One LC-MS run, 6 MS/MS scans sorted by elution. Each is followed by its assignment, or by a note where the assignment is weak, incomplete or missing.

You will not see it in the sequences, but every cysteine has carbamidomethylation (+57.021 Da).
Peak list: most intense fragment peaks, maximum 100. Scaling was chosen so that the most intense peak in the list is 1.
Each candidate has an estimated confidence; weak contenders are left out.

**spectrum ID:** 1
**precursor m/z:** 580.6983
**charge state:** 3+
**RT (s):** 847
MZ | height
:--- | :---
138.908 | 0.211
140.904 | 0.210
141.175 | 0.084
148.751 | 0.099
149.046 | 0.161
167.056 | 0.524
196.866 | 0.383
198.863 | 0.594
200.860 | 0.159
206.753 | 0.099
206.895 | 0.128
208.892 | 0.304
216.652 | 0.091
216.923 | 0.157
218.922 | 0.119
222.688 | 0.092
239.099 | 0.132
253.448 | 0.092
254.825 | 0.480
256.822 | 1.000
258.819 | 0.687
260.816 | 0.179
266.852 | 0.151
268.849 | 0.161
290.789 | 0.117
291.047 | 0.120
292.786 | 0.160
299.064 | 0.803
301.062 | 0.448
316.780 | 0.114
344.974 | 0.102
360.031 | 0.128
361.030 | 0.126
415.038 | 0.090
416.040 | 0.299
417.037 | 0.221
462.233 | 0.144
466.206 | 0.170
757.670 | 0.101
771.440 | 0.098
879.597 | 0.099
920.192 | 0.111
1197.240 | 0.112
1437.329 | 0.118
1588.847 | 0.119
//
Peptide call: no peptide assigned

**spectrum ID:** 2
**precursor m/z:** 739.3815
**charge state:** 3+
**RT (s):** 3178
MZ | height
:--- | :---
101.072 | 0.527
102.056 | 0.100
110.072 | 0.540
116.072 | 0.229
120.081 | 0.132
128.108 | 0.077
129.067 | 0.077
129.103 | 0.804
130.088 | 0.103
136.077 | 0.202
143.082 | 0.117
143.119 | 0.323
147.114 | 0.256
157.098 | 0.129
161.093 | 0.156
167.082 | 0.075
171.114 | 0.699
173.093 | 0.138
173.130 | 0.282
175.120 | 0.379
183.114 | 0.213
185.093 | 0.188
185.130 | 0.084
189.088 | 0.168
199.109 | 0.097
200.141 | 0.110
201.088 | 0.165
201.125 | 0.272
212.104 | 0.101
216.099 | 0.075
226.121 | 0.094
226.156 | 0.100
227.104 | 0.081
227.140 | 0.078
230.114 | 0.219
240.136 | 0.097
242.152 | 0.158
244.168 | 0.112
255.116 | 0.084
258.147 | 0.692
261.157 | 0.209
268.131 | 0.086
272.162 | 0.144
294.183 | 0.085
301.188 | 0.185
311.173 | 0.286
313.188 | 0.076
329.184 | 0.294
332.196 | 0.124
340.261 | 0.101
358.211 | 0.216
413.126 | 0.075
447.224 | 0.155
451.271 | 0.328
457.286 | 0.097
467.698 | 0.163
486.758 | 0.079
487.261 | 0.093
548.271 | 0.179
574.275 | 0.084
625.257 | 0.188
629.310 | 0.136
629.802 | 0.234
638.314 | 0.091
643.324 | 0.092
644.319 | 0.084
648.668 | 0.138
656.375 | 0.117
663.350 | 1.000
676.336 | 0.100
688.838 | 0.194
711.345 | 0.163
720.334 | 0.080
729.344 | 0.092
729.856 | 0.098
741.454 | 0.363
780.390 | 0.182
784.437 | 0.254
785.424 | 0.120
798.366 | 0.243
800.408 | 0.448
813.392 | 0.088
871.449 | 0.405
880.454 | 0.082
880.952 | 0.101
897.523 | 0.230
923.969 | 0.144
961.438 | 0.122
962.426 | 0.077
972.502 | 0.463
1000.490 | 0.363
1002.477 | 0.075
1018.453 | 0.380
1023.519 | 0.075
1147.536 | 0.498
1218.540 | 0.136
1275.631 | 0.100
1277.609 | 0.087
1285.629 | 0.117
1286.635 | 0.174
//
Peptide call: no reliable match

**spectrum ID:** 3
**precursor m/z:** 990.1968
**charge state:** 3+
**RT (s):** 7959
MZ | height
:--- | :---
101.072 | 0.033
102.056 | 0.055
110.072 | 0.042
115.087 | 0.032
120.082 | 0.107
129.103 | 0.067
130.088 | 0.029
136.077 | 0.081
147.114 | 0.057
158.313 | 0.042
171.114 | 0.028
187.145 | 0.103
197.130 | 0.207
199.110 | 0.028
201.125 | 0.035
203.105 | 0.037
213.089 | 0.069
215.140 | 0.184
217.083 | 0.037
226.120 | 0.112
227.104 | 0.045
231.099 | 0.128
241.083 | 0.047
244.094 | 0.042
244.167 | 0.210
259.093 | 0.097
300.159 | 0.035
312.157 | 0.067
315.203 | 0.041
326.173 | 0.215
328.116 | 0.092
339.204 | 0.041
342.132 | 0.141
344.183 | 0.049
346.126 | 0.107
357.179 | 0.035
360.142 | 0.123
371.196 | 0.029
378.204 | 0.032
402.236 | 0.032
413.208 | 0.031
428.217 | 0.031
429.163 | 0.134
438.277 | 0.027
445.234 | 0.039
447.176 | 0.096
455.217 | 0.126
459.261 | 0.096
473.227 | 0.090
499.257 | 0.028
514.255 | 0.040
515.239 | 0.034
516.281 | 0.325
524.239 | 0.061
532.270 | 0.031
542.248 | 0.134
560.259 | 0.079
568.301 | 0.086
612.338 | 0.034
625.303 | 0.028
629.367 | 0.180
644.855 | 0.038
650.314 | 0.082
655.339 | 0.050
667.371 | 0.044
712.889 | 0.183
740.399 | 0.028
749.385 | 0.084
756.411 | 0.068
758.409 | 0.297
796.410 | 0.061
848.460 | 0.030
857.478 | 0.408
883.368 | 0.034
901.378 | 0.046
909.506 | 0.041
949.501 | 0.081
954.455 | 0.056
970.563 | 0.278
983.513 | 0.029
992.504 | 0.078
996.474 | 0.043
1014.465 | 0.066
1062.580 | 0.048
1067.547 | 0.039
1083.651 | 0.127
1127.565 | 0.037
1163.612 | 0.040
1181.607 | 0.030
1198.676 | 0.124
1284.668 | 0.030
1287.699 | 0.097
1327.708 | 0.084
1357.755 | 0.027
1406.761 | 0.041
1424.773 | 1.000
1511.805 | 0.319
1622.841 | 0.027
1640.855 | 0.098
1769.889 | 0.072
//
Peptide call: none found

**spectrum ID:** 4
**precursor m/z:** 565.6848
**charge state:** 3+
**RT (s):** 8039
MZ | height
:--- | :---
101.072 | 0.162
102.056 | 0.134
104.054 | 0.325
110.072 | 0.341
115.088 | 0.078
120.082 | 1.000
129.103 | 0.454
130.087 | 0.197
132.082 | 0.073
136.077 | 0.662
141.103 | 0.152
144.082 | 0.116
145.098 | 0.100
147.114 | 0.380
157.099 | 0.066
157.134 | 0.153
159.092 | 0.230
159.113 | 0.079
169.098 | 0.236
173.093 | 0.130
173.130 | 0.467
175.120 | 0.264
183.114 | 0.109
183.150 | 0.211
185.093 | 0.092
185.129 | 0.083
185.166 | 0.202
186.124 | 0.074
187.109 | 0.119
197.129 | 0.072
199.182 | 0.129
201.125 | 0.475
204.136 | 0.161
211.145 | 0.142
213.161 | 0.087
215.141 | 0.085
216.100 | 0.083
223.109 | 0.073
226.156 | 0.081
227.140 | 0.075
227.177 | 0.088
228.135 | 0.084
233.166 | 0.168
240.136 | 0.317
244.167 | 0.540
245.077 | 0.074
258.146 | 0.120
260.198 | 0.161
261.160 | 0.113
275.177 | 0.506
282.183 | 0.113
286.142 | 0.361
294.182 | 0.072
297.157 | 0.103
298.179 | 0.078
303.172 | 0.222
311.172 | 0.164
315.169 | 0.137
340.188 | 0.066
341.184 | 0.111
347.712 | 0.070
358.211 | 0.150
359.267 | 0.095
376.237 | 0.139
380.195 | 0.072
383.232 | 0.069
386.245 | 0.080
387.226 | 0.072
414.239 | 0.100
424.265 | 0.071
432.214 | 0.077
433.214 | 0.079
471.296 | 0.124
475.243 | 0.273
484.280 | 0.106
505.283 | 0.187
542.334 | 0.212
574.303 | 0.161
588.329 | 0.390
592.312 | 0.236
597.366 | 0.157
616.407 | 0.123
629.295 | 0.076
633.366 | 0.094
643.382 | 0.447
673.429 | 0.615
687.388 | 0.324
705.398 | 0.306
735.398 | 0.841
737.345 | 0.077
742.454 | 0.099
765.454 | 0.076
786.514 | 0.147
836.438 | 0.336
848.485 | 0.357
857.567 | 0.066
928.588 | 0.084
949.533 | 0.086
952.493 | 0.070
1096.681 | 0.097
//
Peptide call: unassigned

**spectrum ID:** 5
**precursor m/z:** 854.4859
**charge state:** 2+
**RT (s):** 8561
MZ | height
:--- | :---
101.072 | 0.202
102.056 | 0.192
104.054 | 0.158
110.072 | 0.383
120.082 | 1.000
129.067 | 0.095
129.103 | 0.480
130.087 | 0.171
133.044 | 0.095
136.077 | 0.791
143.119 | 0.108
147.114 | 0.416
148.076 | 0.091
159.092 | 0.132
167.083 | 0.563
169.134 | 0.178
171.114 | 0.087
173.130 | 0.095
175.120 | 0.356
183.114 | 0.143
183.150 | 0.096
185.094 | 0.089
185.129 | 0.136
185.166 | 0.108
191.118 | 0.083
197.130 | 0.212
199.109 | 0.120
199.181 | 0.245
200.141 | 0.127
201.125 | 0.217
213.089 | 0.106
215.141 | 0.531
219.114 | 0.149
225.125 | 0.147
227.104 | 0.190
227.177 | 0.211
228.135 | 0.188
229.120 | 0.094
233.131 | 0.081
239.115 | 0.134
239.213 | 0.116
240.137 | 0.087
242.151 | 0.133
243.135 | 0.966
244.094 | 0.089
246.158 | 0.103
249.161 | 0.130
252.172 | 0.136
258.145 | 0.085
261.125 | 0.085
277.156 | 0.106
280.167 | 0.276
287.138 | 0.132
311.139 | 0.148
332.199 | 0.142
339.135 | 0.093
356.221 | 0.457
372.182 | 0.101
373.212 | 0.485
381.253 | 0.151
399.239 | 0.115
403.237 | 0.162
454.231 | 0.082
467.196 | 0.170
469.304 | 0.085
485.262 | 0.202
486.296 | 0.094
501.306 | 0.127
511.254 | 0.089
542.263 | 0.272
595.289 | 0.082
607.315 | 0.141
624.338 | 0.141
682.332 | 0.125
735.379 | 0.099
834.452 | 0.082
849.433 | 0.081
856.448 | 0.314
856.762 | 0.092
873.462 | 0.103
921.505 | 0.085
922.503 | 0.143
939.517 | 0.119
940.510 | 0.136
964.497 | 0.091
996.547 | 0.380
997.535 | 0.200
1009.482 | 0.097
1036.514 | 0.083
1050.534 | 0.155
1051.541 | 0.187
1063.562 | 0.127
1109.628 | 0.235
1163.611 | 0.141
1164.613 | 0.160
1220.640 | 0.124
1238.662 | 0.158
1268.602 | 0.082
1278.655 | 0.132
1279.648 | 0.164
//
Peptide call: no reliable match
Several fragments fit a peptide of similar m/z: ELLIEIGPENLLPEK (2+), giving y1 (147.114), b2 (243.135), b3 (356.221), b4 (469.304), y4 (486.296), y8 (939.517), y11 (1238.662)

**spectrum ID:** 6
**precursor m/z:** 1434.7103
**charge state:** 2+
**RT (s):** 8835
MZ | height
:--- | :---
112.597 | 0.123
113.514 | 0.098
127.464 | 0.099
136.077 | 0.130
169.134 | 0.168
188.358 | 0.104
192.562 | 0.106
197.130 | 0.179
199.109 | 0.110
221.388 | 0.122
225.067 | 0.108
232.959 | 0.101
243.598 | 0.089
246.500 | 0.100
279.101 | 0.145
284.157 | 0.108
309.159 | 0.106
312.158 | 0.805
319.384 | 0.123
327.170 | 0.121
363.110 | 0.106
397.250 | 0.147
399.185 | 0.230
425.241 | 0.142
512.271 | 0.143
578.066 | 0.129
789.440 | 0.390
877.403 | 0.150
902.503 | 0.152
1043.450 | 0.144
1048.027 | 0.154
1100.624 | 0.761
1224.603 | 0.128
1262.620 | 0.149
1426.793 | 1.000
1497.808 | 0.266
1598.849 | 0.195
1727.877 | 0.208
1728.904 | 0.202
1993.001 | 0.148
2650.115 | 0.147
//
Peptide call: DYSPVDLSTYETAPTQPTLSLDDLVK (90%)
Monoisotopic mass: 2867.3964 Da
Intensity explained: 64%
Backbone bonds with an ion: 9 of 25
Peak assignments: y13 (1426.793), int. PVD (312.158), y10 (1100.624), y7 (789.440), y14 (1497.808), y16 (1727.877), y15 (1598.849), int. PV (197.130), int. PV-CO (169.134), y8 (902.503), b8 (877.403), b2 (279.101), int. PVDLS (512.271), int. PVDL (425.241), imm(Y) (136.077), int. PTQ (327.170), int. PT (199.109), int. PTQ-H2O (309.159)

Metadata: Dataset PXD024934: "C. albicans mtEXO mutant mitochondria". Sample from Candida albicans. The enzyme used for digestion was trypsin. The fragmentation method was HCD, and the measurements were made on LTQ Orbitrap Elite.